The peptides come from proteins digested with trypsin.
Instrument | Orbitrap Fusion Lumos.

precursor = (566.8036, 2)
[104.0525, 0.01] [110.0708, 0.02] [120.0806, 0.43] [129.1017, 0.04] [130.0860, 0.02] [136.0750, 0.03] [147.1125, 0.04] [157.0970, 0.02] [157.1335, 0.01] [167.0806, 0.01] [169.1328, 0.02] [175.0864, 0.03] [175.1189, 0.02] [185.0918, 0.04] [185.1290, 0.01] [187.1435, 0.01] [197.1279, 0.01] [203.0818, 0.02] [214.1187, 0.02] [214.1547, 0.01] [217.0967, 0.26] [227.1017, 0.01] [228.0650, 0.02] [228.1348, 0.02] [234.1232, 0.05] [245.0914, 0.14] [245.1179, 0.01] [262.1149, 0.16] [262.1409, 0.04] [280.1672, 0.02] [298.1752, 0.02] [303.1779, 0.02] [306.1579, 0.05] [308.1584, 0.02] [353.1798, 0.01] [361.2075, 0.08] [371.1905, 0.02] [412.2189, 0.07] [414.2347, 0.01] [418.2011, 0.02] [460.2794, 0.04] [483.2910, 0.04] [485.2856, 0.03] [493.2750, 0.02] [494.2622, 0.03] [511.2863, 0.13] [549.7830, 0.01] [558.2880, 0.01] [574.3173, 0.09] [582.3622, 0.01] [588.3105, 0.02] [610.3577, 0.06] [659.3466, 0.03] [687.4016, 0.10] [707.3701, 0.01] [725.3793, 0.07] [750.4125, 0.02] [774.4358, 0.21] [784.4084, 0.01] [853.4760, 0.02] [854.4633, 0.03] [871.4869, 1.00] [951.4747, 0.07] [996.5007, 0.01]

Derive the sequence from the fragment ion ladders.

The precursor has m/z 566.8036 and charge 2+, which gives a neutral mass of 1131.593 Da.

y series, read from the C-terminus, starting from water plus a proton (19.018):
y1 147.1125: +128.0947 = K
y2 262.1409: +115.0284 = D
y3 361.2075: +99.0666 = V
y4 460.2794: +99.0719 = V
y5 574.3173: +114.0379 = N
y6 687.4016: +113.0843 = L/I
y7 774.4358: +87.0342 = S
y8 871.4869: +97.0511 = P
Remaining mass between the last y ion and MH+: 261.11 = a gap consistent with F + N

These steps get as far as {261.11}PSLNVVDK, leaving the gaps open. L = Leu or Ile.

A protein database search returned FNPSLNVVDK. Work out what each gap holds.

Gap 261.11 -> FN (261.111)
Its calculated mass is 1131.592 Da, and the precursor gives 1131.593.

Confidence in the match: 0.99
Labelled peaks: 120.08 -> immonium F; 129.10 -> y1-H2O; 130.09 -> y1-NH3; 147.11 -> y1; 157.10 -> PS-CO internal; 167.08 -> PS-H2O internal; 185.09 -> PS internal; 214.12 -> NV internal; 228.13 -> LN internal; 234.12 -> a2; 245.09 -> b2-NH3; 262.11 -> b2; 262.14 -> y2; 280.17 -> PSL-H2O internal; 298.18 -> PSL internal; 361.21 -> y3; 412.22 -> NPSL internal; 414.23 -> SLNV internal; 460.28 -> y4; 493.28 -> y9^2; 511.29 -> PSLNV internal; 558.29 -> parent-NH3^2; 574.32 -> y5; 610.36 -> PSLNVV internal; 687.40 -> y6; 774.44 -> y7; 853.48 -> y8-H2O; 854.46 -> y8-NH3; 871.49 -> y8